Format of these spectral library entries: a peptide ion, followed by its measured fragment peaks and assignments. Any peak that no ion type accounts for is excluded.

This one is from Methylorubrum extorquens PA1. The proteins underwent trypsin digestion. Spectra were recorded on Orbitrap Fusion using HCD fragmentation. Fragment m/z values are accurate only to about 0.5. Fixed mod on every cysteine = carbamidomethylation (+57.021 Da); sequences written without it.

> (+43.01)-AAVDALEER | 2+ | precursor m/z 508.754
115.15	35	b1
157.15	11	y1-H2O
175.14	17	y1
186.05	76	b2
257.05	15	a3
285.05	25	b3
304.21	15	y2
400.10	7	b4
433.16	19	y3
499.65	14	parent-H2O²⁺
546.33	29	y4
617.36	37	y5
618.41	14	y5 iso1
732.43	100	y6
733.43	20	y6 iso1
831.50	23	y7
902.60	10	y8
Estimated confidence: good, 90%

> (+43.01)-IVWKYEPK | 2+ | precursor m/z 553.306
129.11	81	a1
147.17	9	y1
157.01	56	b1
159.12	40	imm. W
226.19	13	y2-H2O
244.10	100	y2
256.12	30	b2
355.24	10	y3-H2O
425.79	47	y6²⁺
442.14	5	b3
475.31	26	y7²⁺
536.25	37	y4
537.22	10	y4 iso1
664.43	52	y5
665.43	9	y5 iso1
716.48	4	b5-NH3
845.48	6	b6-NH3
850.47	80	y6
851.57	20	y6 iso1
862.52	12	b6
949.55	25	y7
950.63	7	y7 iso1
Estimated confidence: good, 85%